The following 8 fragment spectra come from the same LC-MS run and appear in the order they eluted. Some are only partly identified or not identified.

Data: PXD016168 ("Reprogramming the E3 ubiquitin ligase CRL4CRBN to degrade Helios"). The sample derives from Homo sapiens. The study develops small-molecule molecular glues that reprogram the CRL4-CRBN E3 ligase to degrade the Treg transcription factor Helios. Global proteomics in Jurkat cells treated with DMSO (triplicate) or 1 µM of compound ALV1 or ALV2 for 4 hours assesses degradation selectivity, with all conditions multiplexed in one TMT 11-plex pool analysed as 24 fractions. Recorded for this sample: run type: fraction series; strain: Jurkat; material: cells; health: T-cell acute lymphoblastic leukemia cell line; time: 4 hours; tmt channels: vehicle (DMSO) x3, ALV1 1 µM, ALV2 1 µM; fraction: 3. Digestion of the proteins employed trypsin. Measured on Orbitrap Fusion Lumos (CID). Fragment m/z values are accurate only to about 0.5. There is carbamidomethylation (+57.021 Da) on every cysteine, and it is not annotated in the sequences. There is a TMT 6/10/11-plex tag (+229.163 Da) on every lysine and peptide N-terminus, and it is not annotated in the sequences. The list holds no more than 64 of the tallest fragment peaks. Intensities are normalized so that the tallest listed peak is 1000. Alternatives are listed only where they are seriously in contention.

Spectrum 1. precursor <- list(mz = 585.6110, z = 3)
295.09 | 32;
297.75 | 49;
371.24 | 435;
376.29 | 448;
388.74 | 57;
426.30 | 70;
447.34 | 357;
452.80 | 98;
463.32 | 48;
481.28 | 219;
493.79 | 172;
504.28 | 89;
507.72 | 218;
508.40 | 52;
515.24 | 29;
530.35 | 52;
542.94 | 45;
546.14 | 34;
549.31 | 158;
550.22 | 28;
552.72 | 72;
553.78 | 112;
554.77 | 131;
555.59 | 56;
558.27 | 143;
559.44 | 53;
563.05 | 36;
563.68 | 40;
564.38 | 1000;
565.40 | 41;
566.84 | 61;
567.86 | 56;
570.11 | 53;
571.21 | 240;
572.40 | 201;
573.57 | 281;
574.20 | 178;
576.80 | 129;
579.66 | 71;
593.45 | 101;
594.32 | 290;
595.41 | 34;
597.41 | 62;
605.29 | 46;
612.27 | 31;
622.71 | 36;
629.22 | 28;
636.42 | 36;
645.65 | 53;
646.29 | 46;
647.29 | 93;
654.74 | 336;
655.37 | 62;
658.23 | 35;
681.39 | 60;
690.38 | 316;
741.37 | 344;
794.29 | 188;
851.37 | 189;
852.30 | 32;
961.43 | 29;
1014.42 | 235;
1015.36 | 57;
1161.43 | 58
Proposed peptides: not identified

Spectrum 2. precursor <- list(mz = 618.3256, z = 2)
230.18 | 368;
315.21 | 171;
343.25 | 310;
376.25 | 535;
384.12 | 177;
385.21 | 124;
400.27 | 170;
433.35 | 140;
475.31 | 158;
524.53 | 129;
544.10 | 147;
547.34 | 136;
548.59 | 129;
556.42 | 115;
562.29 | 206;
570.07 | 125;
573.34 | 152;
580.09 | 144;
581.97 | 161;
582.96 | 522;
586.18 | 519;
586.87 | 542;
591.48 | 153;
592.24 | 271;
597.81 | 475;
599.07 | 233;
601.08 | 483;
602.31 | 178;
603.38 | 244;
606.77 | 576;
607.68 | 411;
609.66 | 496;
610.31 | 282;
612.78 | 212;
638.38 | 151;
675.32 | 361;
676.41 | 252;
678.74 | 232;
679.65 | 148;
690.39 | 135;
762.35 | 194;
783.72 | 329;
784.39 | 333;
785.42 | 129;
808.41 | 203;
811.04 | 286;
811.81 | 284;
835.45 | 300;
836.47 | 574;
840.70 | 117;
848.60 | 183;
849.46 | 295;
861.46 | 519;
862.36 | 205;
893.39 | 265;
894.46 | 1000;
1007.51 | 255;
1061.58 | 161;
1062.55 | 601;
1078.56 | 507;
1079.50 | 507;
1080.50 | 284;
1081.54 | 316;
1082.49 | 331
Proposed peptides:
1. IGFQCPER	fairly high, 85%
Interpreted peaks: 315.21: a1, 343.25: b1, 384.12: y3-17, 400.27: b2, 547.34: b3, 609.66: p-18(2+), 675.32: b4, 835.45: b5, 836.47: y6, 893.39: y7, 1061.58: b7

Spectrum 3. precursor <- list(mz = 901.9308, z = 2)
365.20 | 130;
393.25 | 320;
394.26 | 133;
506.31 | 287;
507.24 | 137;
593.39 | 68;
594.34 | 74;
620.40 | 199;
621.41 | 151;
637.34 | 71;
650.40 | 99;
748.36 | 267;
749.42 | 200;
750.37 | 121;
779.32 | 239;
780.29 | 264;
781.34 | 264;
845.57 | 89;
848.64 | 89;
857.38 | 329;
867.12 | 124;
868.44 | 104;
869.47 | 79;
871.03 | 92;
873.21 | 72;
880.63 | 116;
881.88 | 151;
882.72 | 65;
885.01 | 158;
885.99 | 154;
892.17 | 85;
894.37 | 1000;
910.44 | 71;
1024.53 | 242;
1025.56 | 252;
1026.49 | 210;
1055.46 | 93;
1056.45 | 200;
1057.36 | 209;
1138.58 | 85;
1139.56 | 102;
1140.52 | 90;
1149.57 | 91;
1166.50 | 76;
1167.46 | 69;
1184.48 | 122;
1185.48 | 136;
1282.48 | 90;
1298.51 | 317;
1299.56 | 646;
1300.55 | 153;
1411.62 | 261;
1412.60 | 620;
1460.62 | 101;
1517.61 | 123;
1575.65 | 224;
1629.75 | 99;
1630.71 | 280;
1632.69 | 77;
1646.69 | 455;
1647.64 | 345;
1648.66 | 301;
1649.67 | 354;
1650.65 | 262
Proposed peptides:
1. YLNQFENCCGLR	fairly high, 90%
Interpreted peaks: 365.20: a1, 393.25: b1, 506.31: b2, 620.40: b3, 748.36: b4, 779.32: y6, 1024.53: b6, 1055.46: y8, 1138.58: b7, 1166.50: y9-17, 1167.46: y9-17 M+1, 1298.51: b8

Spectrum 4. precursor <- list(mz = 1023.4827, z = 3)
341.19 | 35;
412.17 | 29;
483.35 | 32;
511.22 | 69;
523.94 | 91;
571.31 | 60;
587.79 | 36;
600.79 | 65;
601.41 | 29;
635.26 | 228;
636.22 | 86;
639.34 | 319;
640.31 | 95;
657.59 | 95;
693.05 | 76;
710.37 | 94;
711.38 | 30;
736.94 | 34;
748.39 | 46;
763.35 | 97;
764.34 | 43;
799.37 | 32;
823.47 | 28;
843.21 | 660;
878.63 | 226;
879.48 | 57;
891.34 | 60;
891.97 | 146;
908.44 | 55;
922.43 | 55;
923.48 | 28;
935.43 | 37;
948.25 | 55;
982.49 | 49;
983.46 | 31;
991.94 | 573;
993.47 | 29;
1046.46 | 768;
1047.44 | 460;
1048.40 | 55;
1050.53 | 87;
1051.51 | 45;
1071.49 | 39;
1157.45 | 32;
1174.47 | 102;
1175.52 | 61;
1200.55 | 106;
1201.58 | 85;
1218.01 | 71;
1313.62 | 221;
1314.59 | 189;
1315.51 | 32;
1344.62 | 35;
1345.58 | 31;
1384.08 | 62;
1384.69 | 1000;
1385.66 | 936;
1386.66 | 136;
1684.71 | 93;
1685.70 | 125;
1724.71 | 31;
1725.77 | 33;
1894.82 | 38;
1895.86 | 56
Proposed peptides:
1. VQQYCYELAPDQGLQPADQPTDM(+15.99)R	high, 99%
Interpreted peaks: 523.94: y9(2+), 587.79: y10(2+), 600.79: b7(2+), 635.26: y5, 636.22: y5 M+1, 657.59: b8(2+), 736.94: y13(2+), 748.39: b4, 763.35: y6, 764.34: y6 M+1, 843.21: y15(2+), 878.63: y16(2+), 908.44: b5, 935.43: y17(2+), 948.25: b14(2+), 1046.46: y9, 1047.44: y9 M+1, 1071.49: b6, 1157.45: y10-17, 1174.47: y10, 1175.52: y10 M+1, 1200.55: b7, 1201.58: b7 M+1, 1313.62: b8, 1314.59: b8 M+1, 1344.62: y12, 1345.58: y12 M+1, 1384.69: b9, 1385.66: b9 M+1, 1684.71: y15, 1724.71: b12, 1725.77: b12 M+1, 1894.82: b14

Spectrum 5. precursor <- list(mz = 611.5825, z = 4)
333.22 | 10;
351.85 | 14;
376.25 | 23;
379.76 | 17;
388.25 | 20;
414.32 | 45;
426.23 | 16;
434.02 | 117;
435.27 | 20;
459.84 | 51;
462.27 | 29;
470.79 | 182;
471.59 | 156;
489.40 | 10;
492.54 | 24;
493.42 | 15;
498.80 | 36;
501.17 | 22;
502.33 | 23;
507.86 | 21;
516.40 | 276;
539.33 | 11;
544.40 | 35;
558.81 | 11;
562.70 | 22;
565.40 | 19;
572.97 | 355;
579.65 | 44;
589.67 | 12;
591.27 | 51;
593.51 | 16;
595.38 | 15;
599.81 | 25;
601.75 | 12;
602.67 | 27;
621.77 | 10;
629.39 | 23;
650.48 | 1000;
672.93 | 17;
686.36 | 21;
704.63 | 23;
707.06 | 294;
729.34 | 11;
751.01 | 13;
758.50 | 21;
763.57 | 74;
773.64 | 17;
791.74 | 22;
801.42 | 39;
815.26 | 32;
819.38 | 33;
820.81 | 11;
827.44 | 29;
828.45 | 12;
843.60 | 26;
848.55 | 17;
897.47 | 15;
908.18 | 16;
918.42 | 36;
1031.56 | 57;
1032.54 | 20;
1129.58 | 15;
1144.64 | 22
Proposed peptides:
1. ASIQECILPDSPLYHNK	high, 99%
Interpreted peaks: 376.25: y1, 388.25: b2, 434.02: y9(3+), 516.40: b7(2+), 544.40: y7(2+), 572.97: b8(2+), 629.39: b4, 650.48: y9(2+), 707.06: y10(2+), 758.50: b5, 763.57: y11(2+), 827.44: b13(2+), 843.60: y12(2+), 918.42: b6, 1031.56: b7, 1032.54: b7 M+1, 1144.64: b8

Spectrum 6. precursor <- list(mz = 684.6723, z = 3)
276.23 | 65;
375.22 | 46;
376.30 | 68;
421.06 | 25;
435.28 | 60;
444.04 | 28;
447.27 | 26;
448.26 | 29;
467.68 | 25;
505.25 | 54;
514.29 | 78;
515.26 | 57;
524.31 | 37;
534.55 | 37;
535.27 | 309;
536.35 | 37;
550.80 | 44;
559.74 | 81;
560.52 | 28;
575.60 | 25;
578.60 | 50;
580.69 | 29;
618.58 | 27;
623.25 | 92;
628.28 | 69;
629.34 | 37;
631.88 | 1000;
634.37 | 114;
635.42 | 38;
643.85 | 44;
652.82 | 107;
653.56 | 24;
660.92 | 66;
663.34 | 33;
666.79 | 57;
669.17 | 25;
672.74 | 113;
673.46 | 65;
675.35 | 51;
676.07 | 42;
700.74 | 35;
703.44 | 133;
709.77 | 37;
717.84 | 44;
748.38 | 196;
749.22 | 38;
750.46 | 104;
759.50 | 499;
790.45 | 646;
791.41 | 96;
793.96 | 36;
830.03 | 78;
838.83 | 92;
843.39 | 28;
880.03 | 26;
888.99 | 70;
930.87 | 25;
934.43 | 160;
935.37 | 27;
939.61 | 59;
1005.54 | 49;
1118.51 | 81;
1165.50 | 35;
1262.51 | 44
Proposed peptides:
1. AFSPASPCAWNVCVTR	high, 99%
Interpreted peaks: 276.23: y2, 375.22: y3, 448.26: b2, 524.31: b8(2+), 535.27: y4 or b3, 550.80: b9-18(2+), 559.74: b9(2+), 623.25: y10-17(2+) or y10-18(2+), 631.88: y10(2+), 634.37: y5, 635.42: y5 M+1, 643.85: b10-18(2+), 652.82: b10(2+), 703.44: b5, 748.38: y6, 749.22: y6 M+1, 750.46: b12-18(2+) or y13-18(2+), 759.50: y13(2+) or b12(2+), 790.45: b6, 791.41: b6 M+1, 888.99: b14(2+), 934.43: y7, 935.37: y7 M+1, 939.61: b15(2+), 1005.54: y8, 1118.51: b9, 1165.50: y9, 1262.51: y10

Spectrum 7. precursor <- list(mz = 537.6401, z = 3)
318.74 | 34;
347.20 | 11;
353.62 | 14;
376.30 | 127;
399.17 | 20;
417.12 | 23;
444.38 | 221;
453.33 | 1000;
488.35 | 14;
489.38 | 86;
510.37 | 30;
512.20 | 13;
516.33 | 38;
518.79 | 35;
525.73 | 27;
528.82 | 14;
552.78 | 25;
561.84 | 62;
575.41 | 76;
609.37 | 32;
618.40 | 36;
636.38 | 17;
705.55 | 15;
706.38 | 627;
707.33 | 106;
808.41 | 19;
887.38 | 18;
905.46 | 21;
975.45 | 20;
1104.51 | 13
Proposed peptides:
1. EETGTDLFLK	fairly high, 90%
Interpreted peaks: 318.74: y3(2+), 376.30: y1, 489.38: y2, 552.78: b8-18(2+), 561.84: b8(2+), 609.37: b9-18(2+), 975.45: b7

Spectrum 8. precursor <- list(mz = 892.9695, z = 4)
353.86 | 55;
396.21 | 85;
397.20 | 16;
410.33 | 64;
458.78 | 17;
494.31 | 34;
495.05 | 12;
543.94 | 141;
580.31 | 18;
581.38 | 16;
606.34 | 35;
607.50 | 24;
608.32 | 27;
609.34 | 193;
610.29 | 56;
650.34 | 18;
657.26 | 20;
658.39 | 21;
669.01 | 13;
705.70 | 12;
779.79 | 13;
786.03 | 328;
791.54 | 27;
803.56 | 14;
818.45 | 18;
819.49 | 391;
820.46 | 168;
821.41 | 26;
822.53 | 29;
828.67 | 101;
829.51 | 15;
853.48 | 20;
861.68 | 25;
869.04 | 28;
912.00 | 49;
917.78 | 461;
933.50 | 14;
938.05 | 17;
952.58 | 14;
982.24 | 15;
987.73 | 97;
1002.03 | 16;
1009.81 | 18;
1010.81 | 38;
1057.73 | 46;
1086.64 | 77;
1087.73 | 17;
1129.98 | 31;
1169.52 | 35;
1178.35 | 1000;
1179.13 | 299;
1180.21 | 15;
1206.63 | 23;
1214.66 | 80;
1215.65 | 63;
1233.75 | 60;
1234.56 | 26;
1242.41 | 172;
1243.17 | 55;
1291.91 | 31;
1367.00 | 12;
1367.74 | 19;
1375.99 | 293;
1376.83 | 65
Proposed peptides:
1. GPPQPLPAVQPSGPINMEETRPEGSYFSK	fairly high, 90%
Interpreted peaks: 543.94: b9(2+), 609.34: b4, 786.03: y19(3+), 791.54: a6, 819.49: b6, 820.46: b6 M+1, 828.67: y20(3+), 917.78: y23(3+), 987.73: y25(3+) or b8, 1057.73: y16(2+), 1086.64: b9, 1087.73: b9 M+1, 1178.35: y19(2+), 1214.66: b10, 1215.65: b10 M+1, 1242.41: y20(2+), 1291.91: y21(2+), 1375.99: y23(2+)